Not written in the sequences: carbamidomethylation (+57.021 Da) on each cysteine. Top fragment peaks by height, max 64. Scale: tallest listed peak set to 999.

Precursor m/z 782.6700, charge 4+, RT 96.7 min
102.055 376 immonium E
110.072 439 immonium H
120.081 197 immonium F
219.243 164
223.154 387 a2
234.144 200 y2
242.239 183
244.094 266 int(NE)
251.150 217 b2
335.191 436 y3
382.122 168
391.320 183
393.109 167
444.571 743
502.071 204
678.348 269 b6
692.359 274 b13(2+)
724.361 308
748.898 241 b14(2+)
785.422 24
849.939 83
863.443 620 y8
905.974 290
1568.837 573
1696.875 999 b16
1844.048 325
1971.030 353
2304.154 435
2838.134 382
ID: HIGLEQLPFGPGHIAELVNELDAQTITSK
Est. probability: 0.90
Theoretical neutral mass: 3126.6350 Da; Intensity explained: 52%; Order taken from the database: H1-I2, G3-Q6, L7-H13, A15-E16, L17-L21, D22-I26, S28-K29

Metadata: Experimental condition: material: cell pellet. Proteolytic enzyme: trypsin. Spectra from Q Exactive.